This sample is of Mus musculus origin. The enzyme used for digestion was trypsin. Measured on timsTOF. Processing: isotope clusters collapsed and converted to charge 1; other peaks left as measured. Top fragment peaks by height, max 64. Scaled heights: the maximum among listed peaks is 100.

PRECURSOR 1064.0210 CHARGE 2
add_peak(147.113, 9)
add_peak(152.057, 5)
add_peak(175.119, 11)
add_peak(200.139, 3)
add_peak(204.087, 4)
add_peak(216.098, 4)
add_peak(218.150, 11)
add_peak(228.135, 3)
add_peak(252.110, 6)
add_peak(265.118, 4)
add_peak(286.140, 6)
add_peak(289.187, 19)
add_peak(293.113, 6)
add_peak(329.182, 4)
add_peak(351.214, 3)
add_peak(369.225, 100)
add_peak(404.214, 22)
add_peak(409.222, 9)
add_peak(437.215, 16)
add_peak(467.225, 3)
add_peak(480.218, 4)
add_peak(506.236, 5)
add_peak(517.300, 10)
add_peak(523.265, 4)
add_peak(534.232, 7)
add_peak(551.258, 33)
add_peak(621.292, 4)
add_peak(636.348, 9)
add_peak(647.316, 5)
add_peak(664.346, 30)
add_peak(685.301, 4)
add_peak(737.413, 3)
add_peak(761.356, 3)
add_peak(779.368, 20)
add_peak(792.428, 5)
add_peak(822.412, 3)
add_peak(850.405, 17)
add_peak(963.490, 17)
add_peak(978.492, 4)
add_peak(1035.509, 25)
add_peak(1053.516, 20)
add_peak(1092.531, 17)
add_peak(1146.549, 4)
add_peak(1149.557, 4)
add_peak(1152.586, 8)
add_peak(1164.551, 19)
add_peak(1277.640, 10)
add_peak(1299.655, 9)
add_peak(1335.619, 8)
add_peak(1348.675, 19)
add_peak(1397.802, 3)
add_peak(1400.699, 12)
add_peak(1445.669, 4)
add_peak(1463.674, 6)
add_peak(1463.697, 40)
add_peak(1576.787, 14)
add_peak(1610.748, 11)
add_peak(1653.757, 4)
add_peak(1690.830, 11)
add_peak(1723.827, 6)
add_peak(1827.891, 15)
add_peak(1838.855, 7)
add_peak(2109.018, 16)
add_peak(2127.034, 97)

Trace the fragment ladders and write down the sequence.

The precursor has m/z 1064.0210 and charge 2+, which gives a neutral mass of 2126.027 Da.

y ions, from the C-terminus, starting at water plus a proton (19.018):
y1 147.113: +128.095 = K
y2 218.150: +71.037 = A
y3 289.187: +71.037 = A
y4 404.214: +115.027 = D
y5 517.300: +113.086 = L/I
y7 792.428: +275.128 = a gap that may be F + Q, or K + M(+15.99) (this step gives no order)
y? 978.492: +186.064 = a gap that may be W, or A + D, or E + G (this step gives no order)
y? 1035.509: +57.017 = G
y? 1164.551: +129.042 = E
y? 1277.640: +113.089 = L/I
y? 1348.675: +71.035 = A
y? 1463.697: +115.022 = D
y? 1576.787: +113.090 = L/I
y? 1690.830: +114.043 = N
y? 1827.891: +137.061 = H
Between the last y ion and the whole peptide (MH+): 299.14 = a gap that may be L/I + W (this step gives no order)

We read the b series from the N-terminus, starting from a proton (1.007):
b? 437.215: +436.208 = a gap, left open
b? 551.258: +114.043 = N
b? 664.346: +113.088 = L/I
b? 779.368: +115.022 = D
b? 850.405: +71.037 = A
b? 963.490: +113.085 = L/I
b? 1092.531: +129.041 = E
b? 1149.557: +57.026 = G
b? 1335.619: +186.062 = a gap that may be W, or A + D, or E + G (this step gives no order)
b? 1463.674: +128.055 = Q
b? 1610.748: +147.074 = F
b? 1723.827: +113.079 = L/I
b? 1838.855: +115.028 = D
What is left from the last b ion to MH+ less water: 270.17 = a gap, left open

So far the sequence reads <gap 299.14>HNLDALEG<gap 186.062>QFLDAAK, with masses in place of the unread parts. L is written for L/I.

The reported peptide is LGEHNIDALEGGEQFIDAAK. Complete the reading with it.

Gap 299.14 -> LGE (299.148)
Gap 186.062 -> GE (186.064)
Total: 2126.028 Da calculated, 2126.027 Da from the precursor.

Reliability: 99%
Peak labels:
m/z 2127.034: p
m/z 1463.697: y14
m/z 551.258: b5
m/z 664.346: b6
m/z 1035.509: y10
m/z 404.214: y4
m/z 779.368: b7
m/z 1348.675: y13
m/z 1164.551: y11
m/z 289.187: y3
m/z 1092.531: b10
m/z 850.405: b8
m/z 963.490: b9
m/z 437.215: b4
m/z 1827.891: y17
m/z 1576.787: y15
m/z 1610.748: b15
m/z 218.150: y2
m/z 1690.830: y16
m/z 1277.640: y12
m/z 517.300: y5
m/z 409.222: a4
m/z 147.113: y1
m/z 636.348: a6
m/z 1335.619: b13
m/z 534.232: b5-NH3
m/z 1838.855: b17
m/z 252.110: int HN
m/z 1463.674: b14
m/z 1723.827: b16
m/z 792.428: y7
m/z 647.316: b6-NH3
m/z 1146.549: y11-H2O
m/z 978.492: y9
m/z 1149.557: b11
m/z 523.265: a5
m/z 480.218: int HNID
m/z 1445.669: b14-H2O
m/z 761.356: b7-H2O
m/z 200.139: y2-H2O
m/z 822.412: a8
m/z 228.135: int NI